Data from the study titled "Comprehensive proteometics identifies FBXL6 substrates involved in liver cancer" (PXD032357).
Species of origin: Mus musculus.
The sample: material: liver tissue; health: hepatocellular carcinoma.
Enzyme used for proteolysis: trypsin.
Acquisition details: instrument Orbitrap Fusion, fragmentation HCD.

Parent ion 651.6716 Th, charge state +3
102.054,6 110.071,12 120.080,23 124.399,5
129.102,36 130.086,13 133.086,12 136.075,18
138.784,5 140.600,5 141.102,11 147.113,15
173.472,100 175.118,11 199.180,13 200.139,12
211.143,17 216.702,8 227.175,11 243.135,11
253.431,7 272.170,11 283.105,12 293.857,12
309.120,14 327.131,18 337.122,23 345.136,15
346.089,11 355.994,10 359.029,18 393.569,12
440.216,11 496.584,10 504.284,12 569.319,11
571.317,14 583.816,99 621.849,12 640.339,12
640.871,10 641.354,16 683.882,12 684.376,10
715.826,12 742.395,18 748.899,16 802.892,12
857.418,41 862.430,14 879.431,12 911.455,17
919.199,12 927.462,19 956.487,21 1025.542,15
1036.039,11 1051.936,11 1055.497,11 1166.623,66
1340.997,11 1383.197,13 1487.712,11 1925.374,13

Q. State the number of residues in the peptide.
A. Length: 16 residues.

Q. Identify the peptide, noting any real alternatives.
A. ETNLESLPLVDTHSK[GG]R
Est. probability: 99%

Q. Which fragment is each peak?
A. 102.054 = a1; 110.071 = H immonium; 175.118 = y1; 327.131 = b3-18; 345.136 = b3; 440.216 = b4-18; 504.284 = y3; 583.816 = y9(2+); 641.354 = y4; 683.882 = y11(2+); 742.395 = y5; 857.418 = y6; 956.487 = y7; 1166.623 = y9